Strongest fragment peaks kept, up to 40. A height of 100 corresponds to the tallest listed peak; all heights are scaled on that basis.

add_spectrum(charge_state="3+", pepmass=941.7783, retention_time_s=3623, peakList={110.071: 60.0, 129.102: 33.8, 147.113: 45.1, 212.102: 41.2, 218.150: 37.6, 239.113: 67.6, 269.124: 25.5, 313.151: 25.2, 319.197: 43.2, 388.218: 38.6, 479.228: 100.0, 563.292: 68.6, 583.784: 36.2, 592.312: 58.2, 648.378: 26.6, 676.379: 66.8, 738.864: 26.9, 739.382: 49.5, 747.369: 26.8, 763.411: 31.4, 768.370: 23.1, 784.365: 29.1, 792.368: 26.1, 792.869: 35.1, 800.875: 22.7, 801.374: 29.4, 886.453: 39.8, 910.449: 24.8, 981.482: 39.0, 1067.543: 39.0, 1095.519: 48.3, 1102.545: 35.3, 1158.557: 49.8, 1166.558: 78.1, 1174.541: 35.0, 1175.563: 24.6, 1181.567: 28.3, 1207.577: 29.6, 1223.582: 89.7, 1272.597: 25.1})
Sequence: HTGPGILSM[Oxidation]ANAGP[Oxidation]NTNGSQFFIC[Carbamidomethyl]TAK
Confidence: 70%
Neutral mass: 2822.313 Da
Ion assignments: 110.071 [immonium H] | 129.102 [y1-H2O] | 147.113 [y1] | 212.102 [internal-GPG] | 218.150 [y2] | 239.113 [b2] | 313.151 [internal-TGPG] | 319.197 [y3] | 479.228 [y4] | 563.292 [b6] | 583.784 [b12 2+] | 592.312 [y5] | 648.378 [a7] | 676.379 [b7] | 739.382 [y6] | 763.411 [b8] | 792.368 [y14-NH3 2+] | 792.869 [y14-NH3 2+ 13C] | 800.875 [y14 2+] | 801.374 [y14 2+ 13C] | 886.453 [y7] | 910.449 [b9] | 981.482 [b10] | 1095.519 [b11] | 1158.557 [y10] | 1166.558 [b12] | 1223.582 [b13] | 1272.597 [y11]

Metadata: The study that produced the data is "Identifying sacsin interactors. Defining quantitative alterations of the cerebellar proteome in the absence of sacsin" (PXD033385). Species listed for the study: Homo sapiens and Mus musculus. Experimental condition: strain: C57BL/6; material: cerebellum; genotype: wild type; extract: whole tissue lysate (8 M urea); method: Orbitrap Exploris 480. Protein digestion was performed with trypsin. Spectra were acquired by HCD fragmentation.